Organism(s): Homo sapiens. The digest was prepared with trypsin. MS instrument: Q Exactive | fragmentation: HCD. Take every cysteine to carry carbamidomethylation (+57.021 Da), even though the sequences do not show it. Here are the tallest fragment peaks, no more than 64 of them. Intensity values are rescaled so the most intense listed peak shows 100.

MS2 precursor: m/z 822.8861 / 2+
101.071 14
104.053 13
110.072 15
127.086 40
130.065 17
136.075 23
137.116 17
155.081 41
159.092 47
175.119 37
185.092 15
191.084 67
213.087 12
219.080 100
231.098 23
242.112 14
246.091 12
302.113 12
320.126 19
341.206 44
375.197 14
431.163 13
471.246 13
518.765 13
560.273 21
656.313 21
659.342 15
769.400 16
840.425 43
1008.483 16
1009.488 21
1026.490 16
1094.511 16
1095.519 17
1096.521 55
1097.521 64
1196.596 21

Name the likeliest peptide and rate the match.
M(+15.99)ATEVAADALGEEWK(+8.01), 99%

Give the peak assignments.
219.080 is b2; 191.084 is a2; 1097.521 is y10; 159.092 is imm. W; 341.206 is y2; 840.425 is y7; 155.081 is b2-CH4SO; 231.098 is internal TE; 1196.596 is y11; 1009.488 is y9-NH3; 656.313 is y5; 320.126 is b3; 137.116 is y1-H2O; 1026.490 is y9; 1008.483 is y9-H2O; 769.400 is y6; 431.163 is b4-H2O; 104.053 is imm. M; 302.113 is b3-H2O; 213.087 is internal TE-H2O

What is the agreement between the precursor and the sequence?
The error is -1.0 ppm, given a calculated m/z of 822.8869.

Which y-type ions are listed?
y2, y5, y6, y7, y9, y10 and y11.